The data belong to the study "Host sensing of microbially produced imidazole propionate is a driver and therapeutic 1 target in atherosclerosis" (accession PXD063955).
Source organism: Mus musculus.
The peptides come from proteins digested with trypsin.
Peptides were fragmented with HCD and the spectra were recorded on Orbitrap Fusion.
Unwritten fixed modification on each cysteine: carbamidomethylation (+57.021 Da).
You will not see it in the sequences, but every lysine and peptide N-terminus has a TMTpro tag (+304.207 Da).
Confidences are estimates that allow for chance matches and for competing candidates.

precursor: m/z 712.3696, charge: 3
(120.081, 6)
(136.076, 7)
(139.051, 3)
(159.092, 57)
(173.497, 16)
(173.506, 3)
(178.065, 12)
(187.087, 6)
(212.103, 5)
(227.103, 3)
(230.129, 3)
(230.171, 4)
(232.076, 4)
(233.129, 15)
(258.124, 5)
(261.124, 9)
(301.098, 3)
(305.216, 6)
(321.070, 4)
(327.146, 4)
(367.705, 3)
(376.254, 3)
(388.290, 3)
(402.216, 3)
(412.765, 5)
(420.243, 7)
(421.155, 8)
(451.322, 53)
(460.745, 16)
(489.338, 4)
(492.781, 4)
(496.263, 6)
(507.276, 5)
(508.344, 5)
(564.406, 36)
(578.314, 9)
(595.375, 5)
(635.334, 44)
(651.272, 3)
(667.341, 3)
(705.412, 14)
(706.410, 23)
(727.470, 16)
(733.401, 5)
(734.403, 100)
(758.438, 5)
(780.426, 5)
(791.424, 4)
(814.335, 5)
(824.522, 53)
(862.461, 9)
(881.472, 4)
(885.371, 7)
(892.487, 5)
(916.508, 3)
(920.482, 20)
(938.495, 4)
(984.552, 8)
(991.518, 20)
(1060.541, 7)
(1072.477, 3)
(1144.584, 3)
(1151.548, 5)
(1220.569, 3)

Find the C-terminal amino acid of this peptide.
K = lysine.

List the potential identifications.
DSAGVWACCPYLK
Posterior probability: 99%
Competing matches: none

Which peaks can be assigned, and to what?
y1+ +K (451.322) | y2+ +L (564.406) | y3+ +Y (727.470) | y4+ +P (824.522) | y4++ (412.765) | y5+ +C (984.552) | y5++ (492.781) | y6+ +C (1144.584) | b1+ +D (420.243) | b2+ +S (507.276) | b3+ +A (578.314) | b4+ +G (635.334) | b5+ +V (734.403) | b6+ +W (920.482) | b7+ +A (991.518) | b8+ +C (1151.548) | a5+ (706.410) | a6+ (892.487) | internal WA-CO (230.129) | internal AC (232.076) | internal PY-CO (233.129) | internal WA (258.124) | internal PY (261.124) | internal CC (321.070) | internal CPY (421.155) | imm Y (136.076) | imm W (159.092) | intact tag (305.216)
Likely co-fragmented peptide: AISEPNFSVAYANMCR (3+, m/z 712.02): b2+ (489.338) | y5+ (651.272) | b4+ (705.412) | y6+ (814.335) | y7+ (885.371) | b6+ (916.508)